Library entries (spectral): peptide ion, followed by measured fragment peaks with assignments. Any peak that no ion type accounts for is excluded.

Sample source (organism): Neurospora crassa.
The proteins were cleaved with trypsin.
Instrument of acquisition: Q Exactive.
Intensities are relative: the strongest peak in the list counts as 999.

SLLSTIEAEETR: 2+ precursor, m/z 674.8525
102.0550	101	E immonium
173.1290	999	a2
175.1200	325	y1
197.1290	143	internal TI-H2O
199.1810	360	internal LL-CO
201.1240	766	b2
215.1390	179	internal TI
227.1760	278	internal LL
231.0970	122	internal ET
243.1350	112	internal IE
276.1680	233	y2
405.2120	107	y3
605.2910	326	y5
734.3330	421	y6
847.4160	241	y7
948.4650	250	y8
1035.4969	567	y9
1148.5800	141	y10
Conf.: 0.99

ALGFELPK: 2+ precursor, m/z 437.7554
120.0810	344	F immonium
129.1030	283	y1-H2O
130.0870	125	y1-NH3
147.1130	225	y1
157.1340	999	a2
177.1030	199	internal GF-CO
183.1500	49	internal LP-CO
185.1290	217	b2
205.0980	325	internal GF
211.1450	83	internal LP
226.1560	135	y2-H2O
244.1660	736	y2
334.1420	284	internal GFE
357.2510	97	y3
690.3840	258	y6
Conf.: 0.99

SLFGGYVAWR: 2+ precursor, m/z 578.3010
120.0810	849	F immonium
136.0760	144	Y immonium
143.1180	33	internal VA-CO
158.0930	48	y1-NH3
159.0920	65	W immonium
171.1130	30	internal VA
173.1290	999	a2
175.1200	222	y1
177.1030	43	internal FG-CO
201.1240	212	b2
205.0970	79	internal FG
233.1660	47	internal LF-CO
258.1240	48	internal AW
261.1600	30	internal LF
262.1190	62	internal FGG
278.1130	60	internal GGY
320.1610	28	internal GYV
344.1720	91	y2-NH3
361.1970	51	y2
377.1820	32	internal GGYV
415.2100	50	y3-NH3
432.2370	123	y3
531.3050	163	y4
694.3740	59	y5
751.3900	195	y6
808.4110	573	y7
955.4790	386	y8
Conf.: 0.99

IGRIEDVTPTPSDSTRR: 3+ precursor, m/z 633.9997
171.1140	309	b2
175.1200	999	y1
260.1540	991	y4 2+
317.6690	375	y5 2+
409.7110	369	y7 2+
616.3190	543	y5-H2O
617.3110	283	y5-NH3
684.3700	758	b6
783.4450	252	b7
884.4930	335	b8
Conf.: 0.99